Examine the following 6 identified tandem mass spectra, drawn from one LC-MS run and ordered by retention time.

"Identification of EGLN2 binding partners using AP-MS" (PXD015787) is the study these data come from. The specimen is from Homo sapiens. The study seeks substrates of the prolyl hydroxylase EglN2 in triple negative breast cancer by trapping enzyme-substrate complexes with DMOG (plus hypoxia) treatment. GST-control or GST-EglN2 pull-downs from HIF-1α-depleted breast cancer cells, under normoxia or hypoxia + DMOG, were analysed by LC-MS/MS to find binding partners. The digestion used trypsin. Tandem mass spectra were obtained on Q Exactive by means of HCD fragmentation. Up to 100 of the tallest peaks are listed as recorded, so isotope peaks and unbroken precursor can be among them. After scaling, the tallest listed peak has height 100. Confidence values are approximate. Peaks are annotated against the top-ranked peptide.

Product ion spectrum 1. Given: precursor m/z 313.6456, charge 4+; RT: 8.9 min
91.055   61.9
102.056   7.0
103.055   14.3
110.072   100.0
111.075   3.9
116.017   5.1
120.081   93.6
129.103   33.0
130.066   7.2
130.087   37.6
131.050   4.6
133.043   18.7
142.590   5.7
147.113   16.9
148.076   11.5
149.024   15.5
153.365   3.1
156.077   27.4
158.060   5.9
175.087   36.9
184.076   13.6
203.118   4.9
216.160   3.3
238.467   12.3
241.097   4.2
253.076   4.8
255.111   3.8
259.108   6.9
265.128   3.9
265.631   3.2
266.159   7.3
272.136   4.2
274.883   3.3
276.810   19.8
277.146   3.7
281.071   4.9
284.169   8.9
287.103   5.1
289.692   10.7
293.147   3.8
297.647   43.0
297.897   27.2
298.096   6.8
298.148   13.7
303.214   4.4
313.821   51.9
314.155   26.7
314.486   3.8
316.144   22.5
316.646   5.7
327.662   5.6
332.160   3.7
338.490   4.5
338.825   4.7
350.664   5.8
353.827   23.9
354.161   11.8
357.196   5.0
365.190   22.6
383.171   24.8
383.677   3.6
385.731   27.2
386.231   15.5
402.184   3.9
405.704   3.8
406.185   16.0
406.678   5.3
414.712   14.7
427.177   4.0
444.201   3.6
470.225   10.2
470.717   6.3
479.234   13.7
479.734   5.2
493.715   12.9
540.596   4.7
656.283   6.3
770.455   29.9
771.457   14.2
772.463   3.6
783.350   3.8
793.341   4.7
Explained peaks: E immonium (102.06), H immonium (110.07), H immonium isotope (111.08), F immonium (120.08), y1-H2O (129.10), y1-NH3 (130.09), C(cam) immonium (133.04), y2++ (142.59), y1 (147.11), y5+++ (238.47), y2-H2O (266.16), y6+++ (276.81), y6+++ isotope (277.15), y2 (284.17), precursor-CH4SO++++ (297.65), precursor-CH4SO++++ isotope (297.90), precursor-CH4SO++++ 2nd isotope (298.15), y5++ (357.20), y6-H2O++ (405.70), y6++ (414.71), y3-NH3 (427.18), y3 (444.20), y7-H2O++ (470.23), y7-NH3++ (470.72), y7++ (479.23), y7++ isotope (479.73)
First choice: M(+15.99)FEDRLC(+57.02)HK
Probability: 0.99
PTMs: oxidation on M1 and carbamidomethylation on C7; Explained intensity: 44%; Protein: Glutathione S-transferase class-mu 26 kDa isozyme (P08515); Organism: Schistosoma japonicum

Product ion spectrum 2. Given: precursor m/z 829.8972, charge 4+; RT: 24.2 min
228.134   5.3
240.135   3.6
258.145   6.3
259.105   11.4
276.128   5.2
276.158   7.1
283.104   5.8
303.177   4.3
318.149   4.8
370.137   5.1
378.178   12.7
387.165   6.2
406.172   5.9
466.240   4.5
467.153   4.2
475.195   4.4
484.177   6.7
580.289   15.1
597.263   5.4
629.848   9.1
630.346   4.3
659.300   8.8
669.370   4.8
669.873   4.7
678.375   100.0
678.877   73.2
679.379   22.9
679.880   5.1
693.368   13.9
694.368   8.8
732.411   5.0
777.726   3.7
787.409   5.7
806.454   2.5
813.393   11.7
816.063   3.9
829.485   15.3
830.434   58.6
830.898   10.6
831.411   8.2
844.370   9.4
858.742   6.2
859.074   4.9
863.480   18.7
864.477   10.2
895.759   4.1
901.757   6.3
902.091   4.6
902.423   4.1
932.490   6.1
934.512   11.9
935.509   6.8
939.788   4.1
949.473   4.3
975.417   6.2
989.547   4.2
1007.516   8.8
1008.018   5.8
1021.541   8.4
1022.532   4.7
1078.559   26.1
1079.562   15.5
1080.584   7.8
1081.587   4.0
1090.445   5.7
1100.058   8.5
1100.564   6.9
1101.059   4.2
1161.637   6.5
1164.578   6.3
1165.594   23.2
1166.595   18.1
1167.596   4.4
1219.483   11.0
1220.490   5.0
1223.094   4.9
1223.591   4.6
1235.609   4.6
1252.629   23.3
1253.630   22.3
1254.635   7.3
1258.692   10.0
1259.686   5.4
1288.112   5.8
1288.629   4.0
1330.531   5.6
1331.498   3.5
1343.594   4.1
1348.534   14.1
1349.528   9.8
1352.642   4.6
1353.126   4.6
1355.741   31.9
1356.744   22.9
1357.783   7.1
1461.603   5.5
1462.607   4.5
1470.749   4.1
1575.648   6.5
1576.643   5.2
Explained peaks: NL internal (228.13), y2-H2O (258.15), b3 (259.11), y2 (276.16), b4-NH3 (370.14), b4 (387.17), b5-NH3 (484.18), b6-NH3 (597.26), y11++ (629.85), y11++ isotope (630.35), y12-H2O++ (669.37), y12-H2O++ isotope (669.87), y12++ (678.38), y12++ isotope (678.88), y12++ 2nd isotope (679.38), y12++ 3rd isotope (679.88), y6 (732.41), y23+++ (858.74), y23+++ isotope (859.07), y24+++ (901.76), y24+++ isotope (902.09), y24+++ 2nd isotope (902.42), y8 (989.55), y18++ (1007.52), y18++ isotope (1008.02), y20++ (1100.06), y20++ isotope (1100.56), y20++ 2nd isotope (1101.06), y10 (1161.64), y21++ (1165.59), y22++ (1223.09), y22++ isotope (1223.59), y11 (1258.69), y11 isotope (1259.69), b25++ (1343.59), y12 (1355.74), y12 isotope (1356.74), y13 (1470.75)
First choice: NSGQNLEEDMGQSEQKADPPATEKTLLEEK
Probability: 0.90
PTMs: none; Explained intensity: 45%; Protein: GrpE protein homolog 1, mitochondrial (GRPEL1, Q9HAV7); Organism: Homo sapiens

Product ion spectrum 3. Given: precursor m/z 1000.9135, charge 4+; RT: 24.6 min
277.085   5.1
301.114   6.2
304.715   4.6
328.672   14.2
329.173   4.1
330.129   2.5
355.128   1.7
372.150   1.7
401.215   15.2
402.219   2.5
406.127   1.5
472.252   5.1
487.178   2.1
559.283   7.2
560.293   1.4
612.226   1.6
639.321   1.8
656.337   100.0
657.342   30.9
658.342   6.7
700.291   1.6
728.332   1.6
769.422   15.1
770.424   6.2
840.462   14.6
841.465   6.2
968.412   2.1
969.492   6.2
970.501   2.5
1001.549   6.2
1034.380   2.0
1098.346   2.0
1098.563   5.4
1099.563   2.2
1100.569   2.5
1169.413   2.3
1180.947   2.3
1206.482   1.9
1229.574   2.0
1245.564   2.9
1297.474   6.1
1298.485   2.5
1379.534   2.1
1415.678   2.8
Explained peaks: M(+15.99)E internal (277.09), y6++ (328.67), y6++ isotope (329.17), EAE internal (330.13), b3 (355.13), ENQ internal (372.15), y3 (401.22), y3 isotope (402.22), M(+15.99)EE internal (406.13), y4 (472.25), y5 (559.28), b5 (612.23), y6-NH3 (639.32), y6 (656.34), y6 isotope (657.34), y6 2nd isotope (658.34), y7 (769.42), y7 isotope (770.42), y8 (840.46), y8 isotope (841.47), b8 (968.41), y9 (969.49), y9 isotope (970.50), y10 (1098.56), y10 isotope (1099.56), y10 2nd isotope (1100.57), y11 (1245.56), y13 (1415.68)
First choice: (-17.03)-QENQEAEREGGM(+15.99)SC(+57.02)SC(+57.02)SSGSGEASAGLM(+15.99)EEALPSAPER
Probability: 0.90
PTMs: cyclisation to pyroglutamate on the N-terminus, oxidation on M12, carbamidomethylation on C14, carbamidomethylation on C16 and oxidation on M28; Explained intensity: 85%; Protein: Prolyl hydroxylase EGLN2 (EGLN2, Q96KS0); Organism: Homo sapiens

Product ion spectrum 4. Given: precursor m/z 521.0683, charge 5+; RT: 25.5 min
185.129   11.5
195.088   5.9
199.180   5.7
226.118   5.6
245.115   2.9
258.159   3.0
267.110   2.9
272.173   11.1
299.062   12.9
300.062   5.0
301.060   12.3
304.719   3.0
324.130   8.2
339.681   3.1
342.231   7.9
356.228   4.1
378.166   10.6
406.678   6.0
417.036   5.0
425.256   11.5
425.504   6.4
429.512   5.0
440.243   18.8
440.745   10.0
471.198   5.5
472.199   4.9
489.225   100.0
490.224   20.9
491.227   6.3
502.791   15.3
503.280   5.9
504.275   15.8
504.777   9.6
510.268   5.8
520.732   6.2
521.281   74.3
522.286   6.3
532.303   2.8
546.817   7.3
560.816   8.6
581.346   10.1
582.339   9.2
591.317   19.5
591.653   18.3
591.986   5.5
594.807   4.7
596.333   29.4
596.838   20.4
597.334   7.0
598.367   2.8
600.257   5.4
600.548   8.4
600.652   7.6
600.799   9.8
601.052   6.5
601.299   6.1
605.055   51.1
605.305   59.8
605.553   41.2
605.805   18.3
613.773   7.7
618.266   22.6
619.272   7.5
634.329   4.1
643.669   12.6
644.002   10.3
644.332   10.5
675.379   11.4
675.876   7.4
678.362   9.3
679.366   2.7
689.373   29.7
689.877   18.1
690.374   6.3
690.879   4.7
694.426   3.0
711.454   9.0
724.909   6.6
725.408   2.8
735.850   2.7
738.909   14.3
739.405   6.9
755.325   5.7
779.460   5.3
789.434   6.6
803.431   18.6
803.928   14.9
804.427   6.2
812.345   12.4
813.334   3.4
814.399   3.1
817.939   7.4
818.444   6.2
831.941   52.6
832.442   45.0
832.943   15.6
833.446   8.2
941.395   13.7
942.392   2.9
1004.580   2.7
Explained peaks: b2 (185.13), y4++ (245.12), EGH internal (324.13), y6++ (378.17), y7++ (406.68), y8++ (471.20), y4 (489.23), y4 isotope (490.22), y4 2nd isotope (491.23), b10++ (532.30), b11++ (596.33), b11++ isotope (596.84), b11++ 2nd isotope (597.33), y5-H2O (600.26), y10++ (613.77), y5 (618.27), y5 isotope (619.27), y6 (755.33), y7 (812.35), y8 (941.40), y8 isotope (942.39)
First choice: AIPPRSIRGDQIAWVEGHEPGC(+57.02)R
Probability: 0.99
PTMs: carbamidomethylation on C22; Explained intensity: 25%; Protein: Prolyl hydroxylase EGLN2 (EGLN2, Q96KS0); Organism: Homo sapiens

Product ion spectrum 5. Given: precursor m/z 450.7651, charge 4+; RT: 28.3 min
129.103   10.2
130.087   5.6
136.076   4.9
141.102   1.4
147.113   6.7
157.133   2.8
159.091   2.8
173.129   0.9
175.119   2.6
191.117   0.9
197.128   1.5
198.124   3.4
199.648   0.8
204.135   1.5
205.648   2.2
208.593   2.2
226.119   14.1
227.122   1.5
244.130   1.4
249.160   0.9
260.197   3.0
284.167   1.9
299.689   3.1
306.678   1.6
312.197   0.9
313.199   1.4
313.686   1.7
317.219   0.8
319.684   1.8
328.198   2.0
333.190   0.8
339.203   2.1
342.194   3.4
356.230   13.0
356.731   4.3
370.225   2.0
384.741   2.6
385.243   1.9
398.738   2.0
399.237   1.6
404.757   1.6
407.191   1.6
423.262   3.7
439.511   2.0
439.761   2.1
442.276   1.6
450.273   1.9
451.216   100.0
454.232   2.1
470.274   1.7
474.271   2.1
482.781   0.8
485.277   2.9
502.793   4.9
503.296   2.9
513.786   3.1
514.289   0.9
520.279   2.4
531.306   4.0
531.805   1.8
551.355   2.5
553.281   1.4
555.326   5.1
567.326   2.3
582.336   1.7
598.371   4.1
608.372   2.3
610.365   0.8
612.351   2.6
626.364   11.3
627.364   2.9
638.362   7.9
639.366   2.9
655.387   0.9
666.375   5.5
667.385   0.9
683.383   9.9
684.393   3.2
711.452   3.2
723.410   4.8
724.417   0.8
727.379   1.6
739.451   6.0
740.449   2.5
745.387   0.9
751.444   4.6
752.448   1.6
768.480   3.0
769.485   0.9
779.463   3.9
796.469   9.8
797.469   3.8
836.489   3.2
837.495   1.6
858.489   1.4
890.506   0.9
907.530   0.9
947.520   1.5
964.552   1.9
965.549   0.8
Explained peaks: y1-H2O (129.10), y1-NH3 (130.09), y1 (147.11), W immonium (159.09), y2 (204.14), y3 (317.22), b6-H2O++ (333.19), b6++ (342.19), b7++ (398.74), b7++ isotope (399.24), y8++ (502.79), y8++ isotope (503.30), b5 (555.33), b6 (683.38), b6 isotope (684.39), y13++ (779.46), b7 (796.47), b7 isotope (797.47)
First choice: ELKPSQLLWFQLLGK
Probability: 0.85
Alternatives: another sequence or form, 0.15
PTMs: none; Explained intensity: 20%; Protein: Protein C3orf33 (C3orf33, Q6P1S2); Organism: Homo sapiens

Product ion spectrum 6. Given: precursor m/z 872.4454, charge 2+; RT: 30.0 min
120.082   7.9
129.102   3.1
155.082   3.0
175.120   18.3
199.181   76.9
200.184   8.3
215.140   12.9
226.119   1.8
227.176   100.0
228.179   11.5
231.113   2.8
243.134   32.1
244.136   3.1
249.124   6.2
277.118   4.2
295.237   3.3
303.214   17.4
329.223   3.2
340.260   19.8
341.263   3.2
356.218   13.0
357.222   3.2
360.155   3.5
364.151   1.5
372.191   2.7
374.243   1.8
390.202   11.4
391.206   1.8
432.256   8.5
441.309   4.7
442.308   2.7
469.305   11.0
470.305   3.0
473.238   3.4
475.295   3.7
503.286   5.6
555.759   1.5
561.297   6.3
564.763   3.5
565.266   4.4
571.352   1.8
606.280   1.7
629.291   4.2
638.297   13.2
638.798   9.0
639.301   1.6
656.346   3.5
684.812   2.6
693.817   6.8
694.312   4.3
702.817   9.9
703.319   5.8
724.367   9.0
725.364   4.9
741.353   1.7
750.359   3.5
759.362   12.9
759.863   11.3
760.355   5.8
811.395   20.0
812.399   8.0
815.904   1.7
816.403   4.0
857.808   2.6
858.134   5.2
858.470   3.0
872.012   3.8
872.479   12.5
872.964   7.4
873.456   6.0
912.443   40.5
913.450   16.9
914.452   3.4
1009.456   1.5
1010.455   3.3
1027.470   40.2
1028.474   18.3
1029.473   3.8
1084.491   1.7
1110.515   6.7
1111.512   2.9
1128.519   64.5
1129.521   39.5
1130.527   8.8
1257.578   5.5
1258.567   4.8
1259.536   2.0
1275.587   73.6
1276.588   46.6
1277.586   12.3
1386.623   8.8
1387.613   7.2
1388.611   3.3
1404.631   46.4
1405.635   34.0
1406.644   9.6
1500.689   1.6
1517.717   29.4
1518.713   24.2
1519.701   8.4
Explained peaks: F immonium (120.08), y1 (175.12), a2 (199.18), a2 isotope (200.18), LE-CO internal (215.14), b2 (227.18), b2 isotope (228.18), FT-H2O internal (231.11), LE internal (243.13), LE internal isotope (244.14), FT internal (249.12), EF internal (277.12), y2 (303.21), b3 (340.26), b3 isotope (341.26), LLE internal (356.22), LLE internal isotope (357.22), FTD internal (364.15), LEF-H2O internal (372.19), LEF internal (390.20), LEF internal isotope (391.21), y3 (432.26), a4 (441.31), b4 (469.31), b4 isotope (470.31), LLEF internal (503.29), y9-H2O++ (555.76), y4 (561.30), y9++ (564.76), y9++ isotope (565.27), y10-H2O++ (629.29), y10++ (638.30), y10++ isotope (638.80), y10++ 2nd isotope (639.30), y11-H2O++ (693.82), y11++ (702.82), y11++ isotope (703.32), y5 (724.37), y5 isotope (725.36), y12-H2O++ (750.36), y12++ (759.36), y12++ isotope (759.86), y6 (811.40), y6 isotope (812.40), y13++ (815.90), y7 (912.44), y7 isotope (913.45), y7 2nd isotope (914.45), y8-H2O (1009.46), y8 (1027.47), y8 isotope (1028.47), y8 2nd isotope (1029.47), y9-H2O (1110.52), y9-H2O isotope (1111.51), y9 (1128.52), y9 isotope (1129.52), y9 2nd isotope (1130.53), y10-H2O (1257.58), y10 (1275.59), y10 isotope (1276.59), y10 2nd isotope (1277.59), y11-H2O (1386.62), y11 (1404.63), y11 isotope (1405.64), y11 2nd isotope (1406.64), y12-NH3 (1500.69), y12 (1517.72), y12 isotope (1518.71)
First choice: LLLEFTDTSYEEKR
Probability: 0.99
PTMs: none; Explained intensity: 89%; Protein: Glutathione S-transferase Mu 3 (GSTM3, P21266); Organism: Homo sapiens